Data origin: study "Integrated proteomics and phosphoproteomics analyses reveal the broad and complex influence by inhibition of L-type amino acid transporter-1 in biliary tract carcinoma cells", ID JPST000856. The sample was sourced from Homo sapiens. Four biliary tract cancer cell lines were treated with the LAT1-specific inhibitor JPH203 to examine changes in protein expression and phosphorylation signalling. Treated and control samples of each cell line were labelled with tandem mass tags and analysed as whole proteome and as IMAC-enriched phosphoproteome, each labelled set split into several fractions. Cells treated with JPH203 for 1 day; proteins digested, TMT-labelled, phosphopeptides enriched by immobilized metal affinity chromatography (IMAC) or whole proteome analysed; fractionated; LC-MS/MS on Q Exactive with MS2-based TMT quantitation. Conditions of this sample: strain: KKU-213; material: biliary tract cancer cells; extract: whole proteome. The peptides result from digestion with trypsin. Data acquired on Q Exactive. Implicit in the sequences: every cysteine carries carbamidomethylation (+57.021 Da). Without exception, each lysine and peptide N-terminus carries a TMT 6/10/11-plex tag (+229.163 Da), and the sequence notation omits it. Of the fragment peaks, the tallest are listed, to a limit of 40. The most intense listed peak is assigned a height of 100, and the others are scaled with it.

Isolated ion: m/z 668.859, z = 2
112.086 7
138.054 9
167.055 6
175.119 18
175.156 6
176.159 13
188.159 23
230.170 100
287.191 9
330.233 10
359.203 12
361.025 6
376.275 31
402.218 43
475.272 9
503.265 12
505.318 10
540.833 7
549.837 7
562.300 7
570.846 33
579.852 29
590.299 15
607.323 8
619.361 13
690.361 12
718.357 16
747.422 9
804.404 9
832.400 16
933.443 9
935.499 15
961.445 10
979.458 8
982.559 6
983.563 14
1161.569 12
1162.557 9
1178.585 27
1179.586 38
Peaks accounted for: 230.170 tag ion, 287.191 b_1, 376.275 y_1, 402.218 b_2, 475.272 a_3, 503.265 b_3, 505.318 y_2, 562.300 a_4, 590.299 b_4, 619.361 y_3, 690.361 a_5, 718.357 b_5, 747.422 y_4, 804.404 a_6, 832.400 b_6, 933.443 a_7, 935.499 y_6, 961.445 b_7
Interpretation: GDTSQNEK - high
Mods: only the fixed ones; Formula: C49[13C]8H95N13[15N]2O21; Monoisotopic mass: 1335.7036 Da; Explained intensity: 53%; Bonds covered: 7 of 7; Source protein: InaD-like protein (PATJ, Q8NI35); Protein positions: 27-34; Species: Homo sapiens